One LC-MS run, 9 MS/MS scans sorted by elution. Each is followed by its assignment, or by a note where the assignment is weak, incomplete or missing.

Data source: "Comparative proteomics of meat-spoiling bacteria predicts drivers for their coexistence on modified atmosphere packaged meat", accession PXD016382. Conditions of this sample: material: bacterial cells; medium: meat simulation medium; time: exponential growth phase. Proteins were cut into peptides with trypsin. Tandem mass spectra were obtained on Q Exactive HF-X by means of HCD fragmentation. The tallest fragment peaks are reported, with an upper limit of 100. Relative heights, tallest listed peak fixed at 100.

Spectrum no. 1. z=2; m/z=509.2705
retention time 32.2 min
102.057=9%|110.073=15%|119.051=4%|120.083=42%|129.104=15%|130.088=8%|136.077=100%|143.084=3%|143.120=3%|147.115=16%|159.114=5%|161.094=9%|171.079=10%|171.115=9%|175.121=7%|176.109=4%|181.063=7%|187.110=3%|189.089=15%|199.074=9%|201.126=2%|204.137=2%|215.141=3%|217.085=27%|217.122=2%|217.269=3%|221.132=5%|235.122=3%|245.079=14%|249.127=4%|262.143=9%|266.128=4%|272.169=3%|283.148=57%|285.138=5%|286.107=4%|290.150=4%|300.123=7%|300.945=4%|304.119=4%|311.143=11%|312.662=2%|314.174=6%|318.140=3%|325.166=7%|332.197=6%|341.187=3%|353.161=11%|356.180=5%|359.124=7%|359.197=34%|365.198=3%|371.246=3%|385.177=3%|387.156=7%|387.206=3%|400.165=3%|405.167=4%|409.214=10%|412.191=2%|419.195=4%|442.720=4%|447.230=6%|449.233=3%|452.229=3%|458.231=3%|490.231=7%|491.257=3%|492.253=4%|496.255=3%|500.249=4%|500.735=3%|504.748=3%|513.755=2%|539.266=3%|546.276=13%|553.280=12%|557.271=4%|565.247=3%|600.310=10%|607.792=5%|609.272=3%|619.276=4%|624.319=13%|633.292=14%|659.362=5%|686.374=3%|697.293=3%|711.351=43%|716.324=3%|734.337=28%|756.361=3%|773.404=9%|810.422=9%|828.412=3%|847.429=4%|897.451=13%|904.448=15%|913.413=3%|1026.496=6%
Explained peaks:
  102.06 immonium E
  129.10 y1-H2O
  130.09 y1-NH3
  143.12 a2
  147.12 y1
  171.12 b2
  187.11 y2-NH3
  204.14 y2
  332.20 y4
  447.23 y5
  633.29 y7
  716.32 y8-H2O
  734.34 y8
  847.43 y9
  904.45 y10
Peptide call: IGITGEN(deam)GAGK, highly likely
PTMs: deamidation on N7; Elemental formula: C42H72N12O17; Precursor error: +12.4 ppm; Share of listed intensity explained: 16%; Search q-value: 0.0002

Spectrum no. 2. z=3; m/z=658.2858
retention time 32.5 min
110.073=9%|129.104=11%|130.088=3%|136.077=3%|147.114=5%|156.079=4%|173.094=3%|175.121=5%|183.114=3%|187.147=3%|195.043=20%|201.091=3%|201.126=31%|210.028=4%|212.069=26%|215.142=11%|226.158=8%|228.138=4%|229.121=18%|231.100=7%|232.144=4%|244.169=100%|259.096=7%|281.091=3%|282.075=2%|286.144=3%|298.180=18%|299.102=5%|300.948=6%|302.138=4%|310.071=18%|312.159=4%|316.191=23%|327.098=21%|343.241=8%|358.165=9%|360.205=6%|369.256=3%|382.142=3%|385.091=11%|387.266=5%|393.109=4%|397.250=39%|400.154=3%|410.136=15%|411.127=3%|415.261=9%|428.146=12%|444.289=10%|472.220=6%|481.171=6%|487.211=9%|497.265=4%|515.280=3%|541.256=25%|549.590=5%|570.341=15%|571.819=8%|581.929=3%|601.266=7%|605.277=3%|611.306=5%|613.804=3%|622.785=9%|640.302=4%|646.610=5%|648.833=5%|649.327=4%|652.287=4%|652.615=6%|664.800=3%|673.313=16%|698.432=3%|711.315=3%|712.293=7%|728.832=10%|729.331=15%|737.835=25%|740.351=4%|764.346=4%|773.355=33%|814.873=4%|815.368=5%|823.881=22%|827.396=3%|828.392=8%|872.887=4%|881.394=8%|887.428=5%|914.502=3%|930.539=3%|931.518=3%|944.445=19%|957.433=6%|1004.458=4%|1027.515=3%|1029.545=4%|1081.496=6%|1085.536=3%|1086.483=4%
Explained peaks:
  110.07 immonium H
  136.08 immonium Y
  175.12 y1
  195.04 b2-NH3
  212.07 b2
  232.14 y2
  299.10 a3
  302.14 int. TAE
  310.07 b3-NH3
  327.10 b3
  360.21 y3
  400.15 a4
  410.14 b4-H2O
  428.15 b4
  481.17 b5-H2O
  497.27 y4
  541.26 y9++
  549.59 y14+++
  611.31 y5
  622.79 y10++
  652.29 parent-H2O+++
  652.62 parent-NH3+++
  664.80 y11-NH3++
  673.31 y11++
  728.83 y12-H2O++
  729.33 y12-NH3++
  737.84 y12++
  740.35 y6
  764.35 y13-H2O++
  773.36 y13++
  814.87 y14-H2O++
  815.37 y14-NH3++
  823.88 y14++
  872.89 y15-NH3++
  881.39 y15++
  887.43 y7
  944.45 y8
  1081.50 y9
Peptide call: N(-nh3)NDTAETYHGFENHQGR, less likely / NN(-nh3)DTAETYHGFENHQGR, less likely
The site of the modification is ambiguous.

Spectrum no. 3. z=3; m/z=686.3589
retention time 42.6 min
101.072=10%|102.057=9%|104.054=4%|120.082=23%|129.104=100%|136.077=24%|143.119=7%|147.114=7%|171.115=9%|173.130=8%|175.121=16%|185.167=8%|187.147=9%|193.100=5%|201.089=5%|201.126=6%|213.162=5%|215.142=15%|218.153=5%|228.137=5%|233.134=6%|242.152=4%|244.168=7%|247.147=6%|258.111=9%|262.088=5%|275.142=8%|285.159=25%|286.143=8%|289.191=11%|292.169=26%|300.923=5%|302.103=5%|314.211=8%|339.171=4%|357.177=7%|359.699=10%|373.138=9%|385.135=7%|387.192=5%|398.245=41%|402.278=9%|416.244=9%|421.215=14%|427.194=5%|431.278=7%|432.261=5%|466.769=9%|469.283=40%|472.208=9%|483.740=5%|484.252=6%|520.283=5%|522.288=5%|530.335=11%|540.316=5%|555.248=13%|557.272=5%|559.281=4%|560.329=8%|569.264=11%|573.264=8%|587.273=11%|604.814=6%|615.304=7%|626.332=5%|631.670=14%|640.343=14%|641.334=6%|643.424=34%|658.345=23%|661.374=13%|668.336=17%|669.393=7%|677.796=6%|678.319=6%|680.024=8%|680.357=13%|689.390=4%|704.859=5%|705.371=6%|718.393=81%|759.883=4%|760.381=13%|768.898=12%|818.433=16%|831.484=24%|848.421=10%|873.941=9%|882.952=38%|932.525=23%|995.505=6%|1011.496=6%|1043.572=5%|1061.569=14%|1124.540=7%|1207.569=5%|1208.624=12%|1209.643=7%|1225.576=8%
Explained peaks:
  101.07 immonium Q
  102.06 immonium E
  120.08 immonium F
  136.08 immonium Y
  175.12 y1
  275.14 b2-NH3
  292.17 b2
  359.70 y6++
  416.24 y7++
  421.22 b3
  431.28 y3
  466.77 y8++
  520.28 b4
  522.29 y9-H2O++
  560.33 y4
  604.81 y10++
  631.67 y16+++
  640.34 y11++
  661.37 y5
  680.02 parent-H2O+++
  680.36 parent-NH3+++
  704.86 y12++
  718.39 y6
  759.88 y13-H2O++
  760.38 y13-NH3++
  768.90 y13++
  818.43 y14++
  831.48 y7
  848.42 b7
  873.94 y15-H2O++
  882.95 y15++
  932.53 y8
  995.51 b8
  1043.57 y9-H2O
  1061.57 y9
  1124.54 b9
  1207.57 b10-H2O
  1208.62 y10
  1225.58 b10
Peptide call: YKEVQEAFETLGTEQKR at M+1, almost certain
PTMs: none; Elemental formula: C90H142N24O31; Share of listed intensity explained: 45%; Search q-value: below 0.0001

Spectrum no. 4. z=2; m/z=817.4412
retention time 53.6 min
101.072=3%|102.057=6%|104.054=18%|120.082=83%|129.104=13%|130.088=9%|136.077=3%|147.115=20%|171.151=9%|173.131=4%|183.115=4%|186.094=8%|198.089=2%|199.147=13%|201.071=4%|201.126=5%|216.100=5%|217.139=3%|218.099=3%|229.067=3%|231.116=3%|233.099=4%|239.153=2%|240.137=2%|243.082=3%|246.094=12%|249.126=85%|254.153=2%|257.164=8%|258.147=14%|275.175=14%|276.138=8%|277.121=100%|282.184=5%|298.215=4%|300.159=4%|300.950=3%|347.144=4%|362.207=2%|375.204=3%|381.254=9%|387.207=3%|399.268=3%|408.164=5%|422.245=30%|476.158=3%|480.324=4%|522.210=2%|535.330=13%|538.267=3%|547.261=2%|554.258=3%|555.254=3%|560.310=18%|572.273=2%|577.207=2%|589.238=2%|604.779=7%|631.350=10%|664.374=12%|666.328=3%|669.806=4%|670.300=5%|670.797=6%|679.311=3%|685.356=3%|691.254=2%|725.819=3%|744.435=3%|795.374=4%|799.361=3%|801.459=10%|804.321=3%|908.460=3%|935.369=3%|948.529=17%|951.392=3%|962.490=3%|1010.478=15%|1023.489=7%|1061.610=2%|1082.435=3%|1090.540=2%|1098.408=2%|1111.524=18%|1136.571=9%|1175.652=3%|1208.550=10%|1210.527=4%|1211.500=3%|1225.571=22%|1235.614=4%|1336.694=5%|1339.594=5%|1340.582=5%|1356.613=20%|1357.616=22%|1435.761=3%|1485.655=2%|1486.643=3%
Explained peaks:
  102.06 immonium E
  120.08 immonium F
  129.10 y1-H2O
  130.09 y1-NH3
  147.12 y1
  173.13 a2
  183.12 b2-H2O
  198.09 int. SAG-H2O
  201.13 b2
  216.10 int. SAG
  254.15 b3-H2O
  282.18 int. LAP
  362.21 y4
  554.26 b6-H2O
  555.25 b6-NH3
  560.31 y6
  572.27 b6
  631.35 y7
  685.36 b7
  744.44 y8
  801.46 y9
  948.53 y10
  1061.61 y11
  1175.65 y12
Peptide call: LSAGENIFGLAPTGTGK at M+1, almost certain
PTMs: none; Elemental formula: C72H117N19O24; Share of listed intensity explained: 27%; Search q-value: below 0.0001; From protein: DEAD/DEAH box helicase (KII88_08825, A0AB35G1P2)

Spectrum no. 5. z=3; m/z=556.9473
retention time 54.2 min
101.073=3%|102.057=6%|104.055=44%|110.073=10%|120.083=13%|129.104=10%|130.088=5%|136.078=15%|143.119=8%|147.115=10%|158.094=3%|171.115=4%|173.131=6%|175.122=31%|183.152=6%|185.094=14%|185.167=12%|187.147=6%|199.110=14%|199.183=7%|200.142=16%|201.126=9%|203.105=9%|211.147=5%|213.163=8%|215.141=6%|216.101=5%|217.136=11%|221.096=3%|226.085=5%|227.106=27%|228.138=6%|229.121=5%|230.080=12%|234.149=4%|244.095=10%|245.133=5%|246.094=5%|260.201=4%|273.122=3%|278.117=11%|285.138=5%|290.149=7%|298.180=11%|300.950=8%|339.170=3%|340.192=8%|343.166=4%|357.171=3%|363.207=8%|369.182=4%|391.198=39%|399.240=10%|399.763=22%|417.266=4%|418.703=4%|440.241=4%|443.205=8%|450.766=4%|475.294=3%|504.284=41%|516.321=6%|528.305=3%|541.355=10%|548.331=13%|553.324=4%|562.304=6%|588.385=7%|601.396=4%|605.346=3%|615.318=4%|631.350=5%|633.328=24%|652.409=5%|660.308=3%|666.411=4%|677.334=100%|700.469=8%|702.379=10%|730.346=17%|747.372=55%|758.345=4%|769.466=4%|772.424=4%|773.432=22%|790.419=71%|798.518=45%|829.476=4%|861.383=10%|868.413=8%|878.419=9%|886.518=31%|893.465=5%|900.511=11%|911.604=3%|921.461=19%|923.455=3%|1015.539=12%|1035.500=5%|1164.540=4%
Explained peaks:
  102.06 immonium E
  104.06 immonium M
  136.08 immonium Y
  158.09 y1-NH3
  175.12 y1
  187.15 int. LT-CO
  201.13 int. DL-CO
  215.14 int. LT
  216.10 int. NE-CO
  226.09 int. NE-H2O
  229.12 int. DL
  244.10 int. NE
  245.13 int. LM
  246.09 int. MN
  273.12 y2-NH3
  290.15 y2
  339.17 b5++
  391.20 y3
  399.24 b3
  504.28 y4
  562.30 b4
  615.32 y5-H2O
  633.33 y5
  660.31 b5-NH3
  677.33 b5
  730.35 y6-NH3
  747.37 y6
  790.42 b6
  861.38 y7-NH3
  878.42 y7
  893.47 a7
  921.46 b7
  1035.50 b8
  1164.54 b9
Peptide call: REIYDLMNELTDR at M+1, almost certain
PTMs: none; Elemental formula: C70H114N20O25S; Share of listed intensity explained: 51%; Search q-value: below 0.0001

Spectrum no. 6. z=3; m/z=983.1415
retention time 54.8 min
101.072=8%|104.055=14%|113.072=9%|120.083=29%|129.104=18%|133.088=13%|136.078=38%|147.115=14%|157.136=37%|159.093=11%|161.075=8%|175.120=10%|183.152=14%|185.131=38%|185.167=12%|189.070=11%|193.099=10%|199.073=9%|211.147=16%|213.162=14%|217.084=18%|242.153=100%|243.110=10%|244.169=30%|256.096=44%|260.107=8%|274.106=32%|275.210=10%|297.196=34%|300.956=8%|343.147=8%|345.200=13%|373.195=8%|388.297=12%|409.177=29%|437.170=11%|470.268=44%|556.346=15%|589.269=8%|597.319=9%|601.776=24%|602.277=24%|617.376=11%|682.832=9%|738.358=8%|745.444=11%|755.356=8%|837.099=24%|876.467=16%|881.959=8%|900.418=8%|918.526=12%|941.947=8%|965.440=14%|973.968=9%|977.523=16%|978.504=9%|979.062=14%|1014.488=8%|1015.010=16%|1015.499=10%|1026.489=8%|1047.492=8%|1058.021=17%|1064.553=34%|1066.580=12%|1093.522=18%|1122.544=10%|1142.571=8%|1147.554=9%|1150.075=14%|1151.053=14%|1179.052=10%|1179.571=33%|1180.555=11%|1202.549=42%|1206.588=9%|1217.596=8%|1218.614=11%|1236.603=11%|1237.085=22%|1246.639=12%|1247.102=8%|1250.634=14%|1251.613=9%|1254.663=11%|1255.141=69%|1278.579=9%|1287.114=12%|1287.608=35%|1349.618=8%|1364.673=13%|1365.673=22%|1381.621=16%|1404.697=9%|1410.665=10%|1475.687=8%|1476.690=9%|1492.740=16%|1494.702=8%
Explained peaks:
  101.07 immonium Q
  104.06 immonium M
  120.08 immonium F
  129.10 y1-H2O
  147.12 y1
  157.14 a2
  159.09 immonium W
  185.13 b2
  242.15 b3
  256.10 int. TDG-H2O
  260.11 int. AGM
  274.11 int. TDG
  275.21 y2
  345.20 a4
  373.20 b4
  388.30 y3
  589.27 b6
  617.38 y5
  682.83 y11++
  738.36 y12-NH3++
  745.44 y6
  876.47 y7
  941.95 y15-NH3++
  977.52 y8
  1014.49 y17++
  1058.02 y18++
  1064.55 y9
  1122.54 y19++
  1147.55 y21-CH4SO++
  1151.05 y20++
  1179.57 y21++
  1237.09 y22++
  1250.63 y10
  1278.58 y23-H2O++
  1287.61 y23++
  1364.67 y11
  1365.67 y11 isotope
  1381.62 y25++
  1475.69 y12-NH3
  1476.69 y12-NH3 isotope
  1492.74 y12
Peptide call: IAGMTDGGQ(deam)SGAM(ox)FIQNWSTMQNDLKK at M+1, more likely than not / IAGMTDGGQSGAM(ox)FIQNWSTMQNDLKK at M+2, less likely
The extra dalton could be deamidation or an isotope peak.

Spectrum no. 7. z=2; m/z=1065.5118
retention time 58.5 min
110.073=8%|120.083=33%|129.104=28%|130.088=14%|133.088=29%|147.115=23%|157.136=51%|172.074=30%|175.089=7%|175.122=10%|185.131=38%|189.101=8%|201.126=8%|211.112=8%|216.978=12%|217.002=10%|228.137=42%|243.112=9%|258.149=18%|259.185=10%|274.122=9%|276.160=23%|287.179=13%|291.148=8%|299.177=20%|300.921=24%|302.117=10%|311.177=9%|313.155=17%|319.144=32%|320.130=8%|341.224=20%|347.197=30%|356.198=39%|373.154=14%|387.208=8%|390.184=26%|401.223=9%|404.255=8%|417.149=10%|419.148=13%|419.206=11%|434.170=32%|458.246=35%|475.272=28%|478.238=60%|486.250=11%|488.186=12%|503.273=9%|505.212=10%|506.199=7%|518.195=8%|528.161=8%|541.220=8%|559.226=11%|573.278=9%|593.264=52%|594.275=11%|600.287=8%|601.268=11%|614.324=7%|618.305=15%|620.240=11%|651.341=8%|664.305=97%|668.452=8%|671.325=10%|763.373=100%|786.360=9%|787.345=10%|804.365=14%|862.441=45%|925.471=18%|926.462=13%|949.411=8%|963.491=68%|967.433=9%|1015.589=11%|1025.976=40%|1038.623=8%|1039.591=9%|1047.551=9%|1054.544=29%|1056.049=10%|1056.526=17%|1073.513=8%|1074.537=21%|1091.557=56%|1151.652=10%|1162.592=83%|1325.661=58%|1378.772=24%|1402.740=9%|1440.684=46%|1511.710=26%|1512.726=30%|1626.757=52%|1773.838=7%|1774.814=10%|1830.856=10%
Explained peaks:
  120.08 immonium F
  129.10 y1-H2O
  130.09 y1-NH3
  147.12 y1
  157.14 a2
  172.07 int. NG
  185.13 b2
  201.13 int. TV
  228.14 int. LN
  258.15 y2-H2O
  276.16 y2
  299.18 b3
  319.14 int. NGF
  320.13 int. GFD
  347.20 y3
  356.20 b4
  434.17 int. NGFD
  475.27 a5
  478.24 y4
  503.27 b5
  573.28 y11-NH3++
  593.26 y5
  600.29 b6-H2O
  601.27 b6-NH3
  618.31 b6
  664.31 y6
  671.33 b7-H2O
  763.37 y7
  786.36 b8-H2O
  787.35 b8-NH3
  804.37 b8
  862.44 y8
  949.41 b9-H2O
  963.49 y9
  967.43 b9
  1074.54 y10-NH3
  1091.56 y10
  1162.59 y11
  1325.66 y12
  1440.68 y13
  1511.71 y14
  1512.73 y14 isotope
  1626.76 y15
  1773.84 y16
  1830.86 y17
Peptide call: ALNGFDADYAQTVVADMAEK at M+1, almost certain
PTMs: none; Elemental formula: C92H141N23O33S; Share of listed intensity explained: 67%; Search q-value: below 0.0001; From protein: NAD(P)/FAD-dependent oxidoreductase (KIJ07_01165, A0ABS7V1U9)

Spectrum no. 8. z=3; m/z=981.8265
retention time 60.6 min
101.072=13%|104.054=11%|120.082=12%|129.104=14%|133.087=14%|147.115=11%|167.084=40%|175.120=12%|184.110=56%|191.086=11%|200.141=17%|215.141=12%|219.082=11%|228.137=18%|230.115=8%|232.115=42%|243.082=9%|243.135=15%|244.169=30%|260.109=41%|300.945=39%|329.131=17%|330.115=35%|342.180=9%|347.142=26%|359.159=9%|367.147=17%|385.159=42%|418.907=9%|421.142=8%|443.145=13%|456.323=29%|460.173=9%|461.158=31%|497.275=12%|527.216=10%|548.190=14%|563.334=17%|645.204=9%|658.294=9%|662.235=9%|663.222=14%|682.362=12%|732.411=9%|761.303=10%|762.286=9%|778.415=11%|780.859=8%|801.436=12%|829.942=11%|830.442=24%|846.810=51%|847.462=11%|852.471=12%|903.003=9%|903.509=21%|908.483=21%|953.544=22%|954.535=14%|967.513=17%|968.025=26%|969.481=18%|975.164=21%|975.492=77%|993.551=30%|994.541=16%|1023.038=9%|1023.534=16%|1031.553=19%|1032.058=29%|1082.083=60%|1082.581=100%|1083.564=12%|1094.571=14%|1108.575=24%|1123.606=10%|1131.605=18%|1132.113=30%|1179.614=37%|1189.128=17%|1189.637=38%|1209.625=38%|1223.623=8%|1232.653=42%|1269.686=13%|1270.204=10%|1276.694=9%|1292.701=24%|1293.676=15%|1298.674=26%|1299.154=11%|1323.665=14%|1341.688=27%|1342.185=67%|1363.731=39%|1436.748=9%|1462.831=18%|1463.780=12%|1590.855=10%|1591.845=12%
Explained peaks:
  101.07 a1
  104.05 immonium M
  129.10 y1-H2O
  147.12 y1
  232.12 a2
  243.08 b2-NH3
  244.17 y2
  260.11 b2
  329.13 b3-H2O
  330.12 b3-NH3
  347.14 b3
  359.16 int. TQE
  421.14 int. SMSD
  460.17 b4-H2O
  461.16 b4-NH3
  497.28 y8++
  548.19 b5-NH3
  563.33 y4
  662.24 b6-H2O
  663.22 b6-NH3
  682.36 y12++
  761.30 b7-H2O
  762.29 b7-NH3
  852.47 y15++
  903.00 y16++
  903.51 y16++ isotope
  967.51 y17++
  975.16 parent-H2O+++
  975.49 parent-NH3+++
  993.55 y8
  1023.04 y18-NH3++
  1023.53 y18-NH3++ isotope
  1031.55 y18++
  1032.06 y18++ isotope
  1082.08 y19++
  1082.58 y19++ isotope
  1108.58 y9
  1131.61 y20++
  1132.11 y20++ isotope
  1179.61 y10
  1189.13 y21++
  1189.64 y21++ isotope
  1223.62 y22-H2O++
  1232.65 y22++
  1292.70 y11
  1341.69 y24++
  1342.19 y24++ isotope
  1363.73 y12
  1462.83 y13
  1590.86 y14
  1591.85 y14 isotope
Peptide call: QMSMSDVTQETLQVALADTTVERYPK at M+2, almost certain
PTMs: none; Elemental formula: C124H205N33O45S2; Share of listed intensity explained: 59%; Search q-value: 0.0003

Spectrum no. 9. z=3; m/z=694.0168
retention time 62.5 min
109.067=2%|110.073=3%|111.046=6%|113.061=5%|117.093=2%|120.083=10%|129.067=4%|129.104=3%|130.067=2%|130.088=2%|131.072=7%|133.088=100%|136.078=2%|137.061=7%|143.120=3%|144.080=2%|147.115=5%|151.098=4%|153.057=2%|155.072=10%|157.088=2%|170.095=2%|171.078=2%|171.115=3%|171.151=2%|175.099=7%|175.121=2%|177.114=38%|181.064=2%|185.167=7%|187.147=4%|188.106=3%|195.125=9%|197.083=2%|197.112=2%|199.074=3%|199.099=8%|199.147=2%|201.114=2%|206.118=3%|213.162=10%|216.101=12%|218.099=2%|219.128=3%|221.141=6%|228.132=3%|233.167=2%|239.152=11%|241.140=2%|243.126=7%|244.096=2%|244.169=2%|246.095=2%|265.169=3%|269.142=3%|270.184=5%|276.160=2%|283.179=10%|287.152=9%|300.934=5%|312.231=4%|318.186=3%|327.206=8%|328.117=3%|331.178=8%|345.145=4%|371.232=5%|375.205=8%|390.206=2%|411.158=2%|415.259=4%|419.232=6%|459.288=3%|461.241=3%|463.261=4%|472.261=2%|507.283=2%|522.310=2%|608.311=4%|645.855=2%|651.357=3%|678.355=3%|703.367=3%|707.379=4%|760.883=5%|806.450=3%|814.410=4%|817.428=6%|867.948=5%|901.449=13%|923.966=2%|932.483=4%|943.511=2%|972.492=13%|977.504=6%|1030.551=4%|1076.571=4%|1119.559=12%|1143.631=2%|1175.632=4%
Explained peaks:
  110.07 immonium H
  120.08 immonium F
  129.10 y1-H2O
  130.09 y1-NH3
  147.12 y1
  188.11 a2
  199.07 b2-NH3
  216.10 b2
  276.16 y2
  328.12 b3-NH3
  345.15 b3
  390.21 y3
  461.24 y4
  472.26 y8++
  608.31 y5
  645.86 y11++
  703.37 y12++
  707.38 y6
  760.88 y13++
  806.45 y7
  817.43 y14++
  867.95 y15++
  923.97 y16-NH3++
  943.51 y8
  1030.55 y9
  1143.63 y10
Peptide call: TNETLDDFLSHVVFANEK at M+1, almost certain
PTMs: none; Elemental formula: C92H139N23O32; Share of listed intensity explained: 18%; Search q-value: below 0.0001; From protein: FGGY-family carbohydrate kinase (KIJ07_01790, A0ABS7V2D7)